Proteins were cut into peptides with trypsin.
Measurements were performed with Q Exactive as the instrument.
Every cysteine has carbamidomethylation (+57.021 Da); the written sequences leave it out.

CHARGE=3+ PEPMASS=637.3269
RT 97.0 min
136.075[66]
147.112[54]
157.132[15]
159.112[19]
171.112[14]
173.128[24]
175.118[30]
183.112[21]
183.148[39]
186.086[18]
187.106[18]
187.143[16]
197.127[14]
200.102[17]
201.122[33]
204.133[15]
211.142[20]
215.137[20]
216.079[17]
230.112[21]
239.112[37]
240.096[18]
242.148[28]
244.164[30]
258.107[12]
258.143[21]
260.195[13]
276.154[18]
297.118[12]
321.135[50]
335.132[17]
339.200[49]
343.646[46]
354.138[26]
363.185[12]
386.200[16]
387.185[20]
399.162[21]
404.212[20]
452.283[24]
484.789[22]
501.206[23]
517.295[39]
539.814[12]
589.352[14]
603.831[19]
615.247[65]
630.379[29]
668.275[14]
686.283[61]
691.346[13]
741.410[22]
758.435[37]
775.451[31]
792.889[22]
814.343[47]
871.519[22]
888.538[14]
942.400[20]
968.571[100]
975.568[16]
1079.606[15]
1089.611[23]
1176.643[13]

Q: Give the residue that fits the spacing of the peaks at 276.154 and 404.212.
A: Spacing 128.058 -> glutamine (Q), residue mass 128.059.

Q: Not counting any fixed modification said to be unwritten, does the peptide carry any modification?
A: Modifications to report: none.

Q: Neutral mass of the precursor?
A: The calculation (m/z − 1.00728) × 3 returns 1908.959 Da.

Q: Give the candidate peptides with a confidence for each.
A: THDFNAQQPLQILQEK - 90%

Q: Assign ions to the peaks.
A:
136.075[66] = n/a
147.112[54] = y1
157.132[15] = n/a
159.112[19] = n/a
171.112[14] = n/a
173.128[24] = n/a
175.118[30] = n/a
183.112[21] = n/a
183.148[39] = int(PL-CO)
186.086[18] = int(NA)
187.106[18] = n/a
187.143[16] = n/a
197.127[14] = n/a
200.102[17] = int(AQ)
201.122[33] = n/a
204.133[15] = n/a
211.142[20] = int(PL)
215.137[20] = n/a
216.079[17] = n/a
230.112[21] = int(QE-CO)
239.112[37] = b2
240.096[18] = int(QE-H2O)
242.148[28] = int(LQ)
244.164[30] = n/a
258.107[12] = int(QE)
258.143[21] = y2-H2O
260.195[13] = n/a
276.154[18] = y2
297.118[12] = n/a
321.135[50] = n/a
335.132[17] = b6-NH3 2+
339.200[49] = int(QPL)
343.646[46] = b6 2+
354.138[26] = b3
363.185[12] = n/a
386.200[16] = y3-H2O
387.185[20] = y3-NH3
399.162[21] = b7-NH3 2+
404.212[20] = y3
452.283[24] = int(PLQI)
484.789[22] = y8 2+
501.206[23] = b4
517.295[39] = y4
539.814[12] = y9-H2O 2+
589.352[14] = n/a
603.831[19] = n/a
615.247[65] = b5
630.379[29] = y5
668.275[14] = b6-H2O
686.283[61] = b6
691.346[13] = n/a
741.410[22] = y6-NH3
758.435[37] = y6
775.451[31] = n/a
792.889[22] = n/a
814.343[47] = b7
871.519[22] = y7
888.538[14] = n/a
942.400[20] = b8
968.571[100] = y8
975.568[16] = n/a
1079.606[15] = y9-NH3
1089.611[23] = n/a
1176.643[13] = n/a

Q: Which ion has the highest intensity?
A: m/z 968.571 is labelled y8, which refers to the last 8 residues (PLQILQEK), charge 1+.

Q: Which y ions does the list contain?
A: y1, y2, y3, y4, y5, y6, y7 and y8.

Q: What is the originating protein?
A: Si:ch73-252i11.1 (si:ch73-252i11.1, A0A671YIQ2), residues 179 to 194.